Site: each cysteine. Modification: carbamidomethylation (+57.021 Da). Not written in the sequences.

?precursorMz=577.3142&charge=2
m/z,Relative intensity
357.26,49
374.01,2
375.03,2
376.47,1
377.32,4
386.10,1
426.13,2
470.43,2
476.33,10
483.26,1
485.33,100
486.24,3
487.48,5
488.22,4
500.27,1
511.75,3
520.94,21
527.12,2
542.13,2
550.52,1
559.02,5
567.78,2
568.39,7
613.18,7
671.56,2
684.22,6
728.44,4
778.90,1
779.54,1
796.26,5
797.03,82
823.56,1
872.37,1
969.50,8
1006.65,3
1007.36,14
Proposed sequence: (ac)-AAPGSGSGGIPIK
Assignment confidence: 99%
PTMs: acetylation on the N-terminus
Elemental formula: C50H84N14O17
Calculated mass: 1152.6139 Da
Explained intensity: 62%
Bond coverage: 6 of 12
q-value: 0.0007
Neutral mass: 1152.614 Da
Order taken from the database: P3-S5, G6-G9, P11-I12
Annotation: 357.26 y(3), 470.43 y(4), 728.44 y(8), 969.50 y(11), 485.33 y(11)^2, 520.94 y(12)^2, 426.13 b(5), 684.22 b(9), 1007.36 b(12), 476.33 y(11)-H2O^2, 511.75 y(12)-H2O^2, 542.13 a(7), 568.39 precursor-H2O^2

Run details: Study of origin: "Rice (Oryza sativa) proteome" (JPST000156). The origin of the sample is Oryza sativa. The protease used was trypsin. Run on LTQ Orbitrap, fragmented with CID. The fragment scans are low resolution (about ±0.5 m/z).